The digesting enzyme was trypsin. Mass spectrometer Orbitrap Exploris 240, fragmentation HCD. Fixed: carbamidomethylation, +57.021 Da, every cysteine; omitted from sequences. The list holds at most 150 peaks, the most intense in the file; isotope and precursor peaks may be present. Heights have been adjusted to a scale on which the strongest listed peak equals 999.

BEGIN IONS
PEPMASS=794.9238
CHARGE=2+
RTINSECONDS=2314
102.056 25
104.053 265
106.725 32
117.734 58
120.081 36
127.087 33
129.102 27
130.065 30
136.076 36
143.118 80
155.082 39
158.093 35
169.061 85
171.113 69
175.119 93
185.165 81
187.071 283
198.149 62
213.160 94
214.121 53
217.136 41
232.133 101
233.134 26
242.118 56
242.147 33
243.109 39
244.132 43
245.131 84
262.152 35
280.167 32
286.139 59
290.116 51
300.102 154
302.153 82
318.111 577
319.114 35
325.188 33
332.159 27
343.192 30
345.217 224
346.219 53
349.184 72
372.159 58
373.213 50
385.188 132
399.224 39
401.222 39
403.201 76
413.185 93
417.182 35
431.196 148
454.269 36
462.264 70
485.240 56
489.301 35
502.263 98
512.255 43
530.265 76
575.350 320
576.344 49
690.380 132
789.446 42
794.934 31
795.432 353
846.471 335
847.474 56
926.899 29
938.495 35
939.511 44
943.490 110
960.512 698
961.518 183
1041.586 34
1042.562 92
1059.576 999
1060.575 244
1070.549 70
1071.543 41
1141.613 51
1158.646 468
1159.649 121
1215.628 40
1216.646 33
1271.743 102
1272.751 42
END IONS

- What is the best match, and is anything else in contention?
  1. EGMLVVNGVDLLSSR (prob. 0.99)

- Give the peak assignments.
  175.119	y(1)+
262.152	y(2)+
349.184	y(3)+
462.264	y(4)+
575.350	y(5)+
690.380	y(6)+
789.446	y(7)+
846.471	y(8)+
960.512	y(9)+
1059.576	y(10)+
1158.646	y(11)+
1271.743	y(12)+
187.071	b(2)+
318.111	b(3)+
431.196	b(4)+
530.265	b(5)+
158.093	y(1)-NH3+
332.159	y(3)-NH3+
943.490	y(9)-NH3+
1042.562	y(10)-NH3+
1141.613	y(11)-NH3+
169.061	b(2)-H2O+
300.102	b(3)-H2O+
413.185	b(4)-H2O+
512.255	b(5)-H2O+
102.056	a(1)+
290.116	a(3)+
403.201	a(4)+
185.165	internal-LV-CO
213.160	internal-LV
214.121	internal-VN
217.136	internal-ML-CO
245.131	internal-ML
302.153	internal-GML
401.222	internal-GMLV
104.053	imm M
319.114	b(3)+ isotope
847.474	y(8)+ isotope
961.518	y(9)+ isotope
1060.575	y(10)+ isotope
1159.649	y(11)+ isotope
1272.751	y(12)+ isotope

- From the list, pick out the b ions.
  b2, b3, b4 and b5.